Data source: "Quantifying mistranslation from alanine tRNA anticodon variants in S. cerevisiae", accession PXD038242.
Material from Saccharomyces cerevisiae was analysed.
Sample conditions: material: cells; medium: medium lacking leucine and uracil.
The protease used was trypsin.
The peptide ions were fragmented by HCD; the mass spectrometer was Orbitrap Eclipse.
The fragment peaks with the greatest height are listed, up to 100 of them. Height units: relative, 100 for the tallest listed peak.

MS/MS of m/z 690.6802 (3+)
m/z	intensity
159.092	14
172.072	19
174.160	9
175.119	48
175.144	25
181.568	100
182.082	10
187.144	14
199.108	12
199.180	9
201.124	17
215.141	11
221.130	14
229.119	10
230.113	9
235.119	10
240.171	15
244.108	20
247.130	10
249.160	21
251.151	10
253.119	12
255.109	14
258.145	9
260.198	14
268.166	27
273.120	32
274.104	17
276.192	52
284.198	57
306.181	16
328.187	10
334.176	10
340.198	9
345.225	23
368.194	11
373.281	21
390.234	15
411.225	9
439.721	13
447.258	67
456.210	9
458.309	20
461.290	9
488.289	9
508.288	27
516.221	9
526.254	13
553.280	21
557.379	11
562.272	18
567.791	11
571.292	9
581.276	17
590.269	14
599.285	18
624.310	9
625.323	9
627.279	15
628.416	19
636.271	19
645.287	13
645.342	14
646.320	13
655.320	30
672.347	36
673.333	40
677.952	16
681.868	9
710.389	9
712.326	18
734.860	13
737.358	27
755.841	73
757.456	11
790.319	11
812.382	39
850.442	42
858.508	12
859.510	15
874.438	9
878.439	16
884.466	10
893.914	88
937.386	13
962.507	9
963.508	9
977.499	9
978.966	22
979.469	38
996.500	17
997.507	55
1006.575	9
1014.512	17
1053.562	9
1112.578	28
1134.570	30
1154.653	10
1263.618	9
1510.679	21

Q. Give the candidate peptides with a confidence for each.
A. {"IK[Acetyl]YISC[Carbamidomethyl]EHFINDSFVR": "99%"}

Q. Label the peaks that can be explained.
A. y14^2 at 893.91; y12^2 at 755.84; b3 at 447.26; b2 at 284.20; y8 at 997.51; y1 at 175.12; y7 at 850.44; y13^2 at 812.38; y15^2+i at 979.47; y9 at 1134.57; y4 at 508.29; y6 at 737.36; y15^2 at 978.97; y12 at 1510.68; y11^2 at 712.33; y9^2 at 567.79; internal SFV at 334.18; y10 at 1263.62

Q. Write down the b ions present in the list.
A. b2 and b3.

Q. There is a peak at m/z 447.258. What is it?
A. That's b3 at m/z 447.258, in other words the first 3 residues (IKY), charge 1+.

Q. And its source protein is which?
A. Ribonuclease Z (TRZ1, P36159), residues 595 to 610.

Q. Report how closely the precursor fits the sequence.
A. Calculated m/z 690.6753 implies an error of +7.1 ppm.